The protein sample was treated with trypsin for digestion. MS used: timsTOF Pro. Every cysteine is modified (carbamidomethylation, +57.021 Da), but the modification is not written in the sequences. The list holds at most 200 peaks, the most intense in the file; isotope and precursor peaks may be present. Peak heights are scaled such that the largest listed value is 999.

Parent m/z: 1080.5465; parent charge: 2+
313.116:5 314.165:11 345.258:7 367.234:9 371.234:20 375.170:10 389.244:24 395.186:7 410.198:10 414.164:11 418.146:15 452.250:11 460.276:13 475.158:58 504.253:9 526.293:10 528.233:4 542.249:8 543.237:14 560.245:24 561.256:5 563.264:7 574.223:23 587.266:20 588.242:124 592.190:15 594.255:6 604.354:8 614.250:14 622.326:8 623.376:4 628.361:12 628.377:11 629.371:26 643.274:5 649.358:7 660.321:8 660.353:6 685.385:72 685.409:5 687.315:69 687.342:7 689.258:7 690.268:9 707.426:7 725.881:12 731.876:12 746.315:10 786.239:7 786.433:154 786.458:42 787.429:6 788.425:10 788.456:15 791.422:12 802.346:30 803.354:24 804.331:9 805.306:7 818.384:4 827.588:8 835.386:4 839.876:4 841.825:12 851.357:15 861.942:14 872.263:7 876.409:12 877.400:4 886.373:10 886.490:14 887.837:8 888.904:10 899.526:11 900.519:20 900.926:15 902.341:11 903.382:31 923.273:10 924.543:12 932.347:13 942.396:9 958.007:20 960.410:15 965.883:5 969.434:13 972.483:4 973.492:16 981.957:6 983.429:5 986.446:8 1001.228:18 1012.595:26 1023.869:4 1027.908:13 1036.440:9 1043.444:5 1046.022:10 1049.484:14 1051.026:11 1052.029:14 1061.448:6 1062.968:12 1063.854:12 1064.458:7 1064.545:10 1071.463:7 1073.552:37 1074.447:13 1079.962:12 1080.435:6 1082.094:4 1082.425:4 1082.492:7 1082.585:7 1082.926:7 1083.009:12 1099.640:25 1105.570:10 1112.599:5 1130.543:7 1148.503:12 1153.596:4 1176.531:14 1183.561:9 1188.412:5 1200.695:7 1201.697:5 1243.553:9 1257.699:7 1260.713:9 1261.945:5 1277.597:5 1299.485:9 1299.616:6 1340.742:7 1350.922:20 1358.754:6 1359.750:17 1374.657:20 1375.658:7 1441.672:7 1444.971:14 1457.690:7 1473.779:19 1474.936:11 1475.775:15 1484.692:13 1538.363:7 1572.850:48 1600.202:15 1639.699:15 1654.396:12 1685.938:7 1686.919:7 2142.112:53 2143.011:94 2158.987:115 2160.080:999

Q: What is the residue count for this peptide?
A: Length: 22 residues.

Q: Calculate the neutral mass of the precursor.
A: The calculation (m/z − 1.00728) × 2 returns 2159.078 Da.

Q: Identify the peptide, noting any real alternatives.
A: GGCEAIVDTGTSLITGPAAEIK
Reliability: 99%

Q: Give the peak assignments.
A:
mz,ion
389.244,y3
460.276,y4
628.361,y6
685.385,y7
786.433,y8
899.526,y9
1012.595,y10
1099.640,y11
1200.695,y12
1257.699,y13
1358.754,y14
1473.779,y15
1572.850,y16
1685.938,y17
1052.029,y21^2
475.158,b5
588.242,b6
687.315,b7
802.346,b8
903.382,b9
960.410,b10
1061.448,b11
1148.503,b12
1374.657,b14
371.234,y3-18
1340.742,y14-18
942.396,b10-18
1043.444,b11-18
1243.553,b13-18
1457.690,b15-18
560.245,a6
2160.080,precursor
803.354,b8 isotope
1201.697,y12 isotope
1375.658,b14 isotope